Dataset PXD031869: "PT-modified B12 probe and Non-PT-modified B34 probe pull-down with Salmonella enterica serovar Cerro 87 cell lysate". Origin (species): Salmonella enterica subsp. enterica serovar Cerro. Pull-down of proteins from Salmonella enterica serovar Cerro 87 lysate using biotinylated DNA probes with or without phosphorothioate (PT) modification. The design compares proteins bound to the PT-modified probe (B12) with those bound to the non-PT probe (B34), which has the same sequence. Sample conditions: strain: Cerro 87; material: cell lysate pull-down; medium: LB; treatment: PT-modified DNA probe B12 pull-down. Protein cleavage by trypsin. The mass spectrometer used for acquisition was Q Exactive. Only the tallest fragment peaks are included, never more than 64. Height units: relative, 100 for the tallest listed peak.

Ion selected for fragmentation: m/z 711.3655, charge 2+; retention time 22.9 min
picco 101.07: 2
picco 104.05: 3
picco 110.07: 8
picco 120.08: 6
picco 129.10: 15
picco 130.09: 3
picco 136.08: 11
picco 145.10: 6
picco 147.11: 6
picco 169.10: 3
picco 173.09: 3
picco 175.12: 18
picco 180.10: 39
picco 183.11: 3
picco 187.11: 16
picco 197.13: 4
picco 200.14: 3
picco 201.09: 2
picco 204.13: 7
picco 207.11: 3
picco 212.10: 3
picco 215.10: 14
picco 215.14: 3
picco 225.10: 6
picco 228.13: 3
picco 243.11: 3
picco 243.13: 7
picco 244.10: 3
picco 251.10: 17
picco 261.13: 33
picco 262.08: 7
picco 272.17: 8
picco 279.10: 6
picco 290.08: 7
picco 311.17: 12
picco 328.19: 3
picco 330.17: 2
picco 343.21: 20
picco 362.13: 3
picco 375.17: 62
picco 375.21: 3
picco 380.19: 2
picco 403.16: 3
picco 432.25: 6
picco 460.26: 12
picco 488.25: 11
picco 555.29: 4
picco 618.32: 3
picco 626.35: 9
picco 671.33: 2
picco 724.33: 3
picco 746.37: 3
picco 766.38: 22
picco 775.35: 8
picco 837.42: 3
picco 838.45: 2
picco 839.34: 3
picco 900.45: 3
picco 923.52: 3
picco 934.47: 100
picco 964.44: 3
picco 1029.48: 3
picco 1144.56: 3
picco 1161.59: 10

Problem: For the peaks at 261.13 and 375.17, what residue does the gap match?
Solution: The gap comes to 114.04. The residue that fits is asparagine (N), residue mass 114.04.

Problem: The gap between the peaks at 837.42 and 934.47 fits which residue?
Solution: The residue mass of proline (P) is 97.05, which matches the gap of 97.05.

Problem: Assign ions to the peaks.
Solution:
175.12	y1
272.17	y2
343.21	y3
555.29	y5
766.38	y7
837.42	y8
934.47	y9
261.13	b2
375.17	b3
488.25	b4
1144.56	y11-NH3
197.13	b2-CH4SO
311.17	b3-CH4SO
460.26	a4
169.10	int. PA
200.14	int. NL-CO
212.10	int. PN
228.13	int. NL
262.08	int. M(ox)N
104.05	M immonium

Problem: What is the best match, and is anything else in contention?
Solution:
- LM(ox)NLPAPNPDAPR (almost certain)

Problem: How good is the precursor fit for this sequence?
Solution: The calculated m/z comes out at 711.3639, for an error of +2.2 ppm.

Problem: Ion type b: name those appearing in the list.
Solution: b2, b3 and b4.

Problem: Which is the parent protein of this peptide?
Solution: Acetyl-coenzyme A carboxylase carboxyl transferase subunit beta (accD, Q7CQ41, Salmonella typhimurium), residues 277 to 289 (not unique: other genes encoding it, 2).